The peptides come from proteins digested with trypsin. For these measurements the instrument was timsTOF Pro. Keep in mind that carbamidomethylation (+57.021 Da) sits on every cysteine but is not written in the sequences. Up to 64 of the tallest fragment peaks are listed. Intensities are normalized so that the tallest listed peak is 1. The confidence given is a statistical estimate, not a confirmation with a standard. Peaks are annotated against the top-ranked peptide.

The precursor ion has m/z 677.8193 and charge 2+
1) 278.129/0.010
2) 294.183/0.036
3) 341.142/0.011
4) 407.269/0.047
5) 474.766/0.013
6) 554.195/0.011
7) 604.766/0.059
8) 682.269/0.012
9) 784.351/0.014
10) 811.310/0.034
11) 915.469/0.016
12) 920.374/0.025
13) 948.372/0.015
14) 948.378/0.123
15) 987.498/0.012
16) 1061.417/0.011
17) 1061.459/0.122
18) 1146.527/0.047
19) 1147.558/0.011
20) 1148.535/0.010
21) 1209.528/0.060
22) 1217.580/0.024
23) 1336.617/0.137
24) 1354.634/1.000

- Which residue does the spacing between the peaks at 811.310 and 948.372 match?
  Spacing 137.062 -> histidine (H), residue mass 137.059.

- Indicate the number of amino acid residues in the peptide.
  Residue count: 11.

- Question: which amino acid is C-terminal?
  K, that is, lysine.

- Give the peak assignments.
  - 294.183: y_2
- 341.142: a_3
- 407.269: y_3
- 604.766: b_10²⁺
- 682.269: b_6
- 811.310: b_7
- 915.469: y_7
- 920.374: a_8
- 948.372: b_8
- 1061.459: b_9
- 1146.527: y_9
- 1217.580: y_10
- 1354.634: prec

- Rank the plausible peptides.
  HACANQEHIFK
Est. probability: 0.99

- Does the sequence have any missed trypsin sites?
  Missed sites: 0.

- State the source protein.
  Agrin (Agrn, A2ASQ1), residues 196 to 206.